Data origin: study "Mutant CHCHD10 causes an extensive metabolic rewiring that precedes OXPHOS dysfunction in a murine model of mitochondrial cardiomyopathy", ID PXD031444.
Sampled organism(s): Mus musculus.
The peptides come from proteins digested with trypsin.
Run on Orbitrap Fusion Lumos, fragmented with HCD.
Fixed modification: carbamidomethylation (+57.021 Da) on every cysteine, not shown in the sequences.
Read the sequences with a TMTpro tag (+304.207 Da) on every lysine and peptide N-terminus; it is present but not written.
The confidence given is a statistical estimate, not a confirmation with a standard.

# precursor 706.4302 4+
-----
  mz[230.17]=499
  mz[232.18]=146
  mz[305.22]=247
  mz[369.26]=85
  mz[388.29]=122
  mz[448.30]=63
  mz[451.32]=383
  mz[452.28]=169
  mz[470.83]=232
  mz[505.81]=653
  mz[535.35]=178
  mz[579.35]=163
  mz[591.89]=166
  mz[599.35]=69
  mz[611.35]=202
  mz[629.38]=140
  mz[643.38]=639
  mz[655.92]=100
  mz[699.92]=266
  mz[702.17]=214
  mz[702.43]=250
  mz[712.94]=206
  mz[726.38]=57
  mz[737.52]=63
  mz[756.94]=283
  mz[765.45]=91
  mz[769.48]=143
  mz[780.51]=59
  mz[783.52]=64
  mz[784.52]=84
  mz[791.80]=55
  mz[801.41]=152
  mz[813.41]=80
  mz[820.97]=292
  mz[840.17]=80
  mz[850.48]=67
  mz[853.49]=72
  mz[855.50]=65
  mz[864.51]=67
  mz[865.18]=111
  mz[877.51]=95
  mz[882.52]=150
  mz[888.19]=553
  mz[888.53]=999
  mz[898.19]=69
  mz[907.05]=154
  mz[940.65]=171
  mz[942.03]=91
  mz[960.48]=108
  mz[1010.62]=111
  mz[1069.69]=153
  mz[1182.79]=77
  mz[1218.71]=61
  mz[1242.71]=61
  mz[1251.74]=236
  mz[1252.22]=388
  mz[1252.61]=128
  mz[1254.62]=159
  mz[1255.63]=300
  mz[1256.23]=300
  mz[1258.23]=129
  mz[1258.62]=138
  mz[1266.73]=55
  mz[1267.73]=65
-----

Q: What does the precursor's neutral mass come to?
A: 2821.692 Da, found by subtracting 1.00728 from the m/z and multiplying the difference by 4.

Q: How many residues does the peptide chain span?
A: 14 residues long.

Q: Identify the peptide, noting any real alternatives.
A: {"KGTDFQLNQLEGKK": 0.99}

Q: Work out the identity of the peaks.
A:
- 451.32: y1
- 940.65: y3
- 470.83: y3^2
- 1069.69: y4
- 535.35: y4^2
- 591.89: y5^2
- 655.92: y6^2
- 712.94: y7^2
- 769.48: y8^2
- 907.05: y10^2
- 737.52: b1
- 369.26: b1^2
- 448.30: b3^2
- 1010.62: b4
- 505.81: b4^2
- 579.35: b5^2
- 643.38: b6^2
- 699.92: b7^2
- 756.94: b8^2
- 820.97: b9^2
- 877.51: b10^2
- 942.03: b11^2
- 1267.73: b6-H2O
- 702.17: parent-NH3^4
- 305.22: cleaved tag
- 702.43: parent-NH3^4 isotope

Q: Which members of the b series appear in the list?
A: b1, b3, b4, b5, b6, b7, b8, b9, b10 and b11.

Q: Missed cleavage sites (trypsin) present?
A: 2 altogether: after K1 and K13.

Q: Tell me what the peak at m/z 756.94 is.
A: m/z 756.94 = b8^2; the first 8 residues (KGTDFQLN), charge 2+.

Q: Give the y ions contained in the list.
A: y1, y3, y4, y5, y6, y7, y8 and y10.